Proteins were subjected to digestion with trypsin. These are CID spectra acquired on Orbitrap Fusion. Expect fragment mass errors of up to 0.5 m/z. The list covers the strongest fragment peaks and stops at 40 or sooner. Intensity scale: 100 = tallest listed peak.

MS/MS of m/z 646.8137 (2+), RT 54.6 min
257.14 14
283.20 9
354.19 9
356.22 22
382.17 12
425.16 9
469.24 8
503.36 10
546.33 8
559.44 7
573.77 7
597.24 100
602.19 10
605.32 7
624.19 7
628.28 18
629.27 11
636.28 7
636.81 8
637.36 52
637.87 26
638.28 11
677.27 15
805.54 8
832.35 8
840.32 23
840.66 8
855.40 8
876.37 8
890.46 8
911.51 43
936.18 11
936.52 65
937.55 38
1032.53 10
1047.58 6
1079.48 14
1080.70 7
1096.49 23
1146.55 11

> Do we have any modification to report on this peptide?
Modifications to report: none.

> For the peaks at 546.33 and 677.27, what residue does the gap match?
Peak-to-peak difference 130.94; matches methionine (M), residue mass 131.04.

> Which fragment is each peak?
* 597.24 = y11 2+
* 637.36 = precursor-H2O 2+
* 911.51 = y8
* 1096.49 = y10
* 840.32 = y7
* 677.27 = y6
* 1079.48 = y10-NH3
* 382.17 = b4
* 1146.55 = b11
* 425.16 = a5
* 354.19 = a4
* 546.33 = y5
* 876.37 = b8
* 1047.58 = b10

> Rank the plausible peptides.
VPGQAYMENGVK
Reliability: 99%

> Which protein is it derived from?
Protochlorophyllide reductase (AB1Y20_001813, A0AB34KCA2), residues 326 to 337.

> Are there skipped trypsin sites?
No site was missed.

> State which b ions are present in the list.
b4, b8, b10 and b11.

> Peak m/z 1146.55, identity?
The m/z 1146.55 peak is b11, meaning the first 11 residues (VPGQAYMENGV), charge 1+.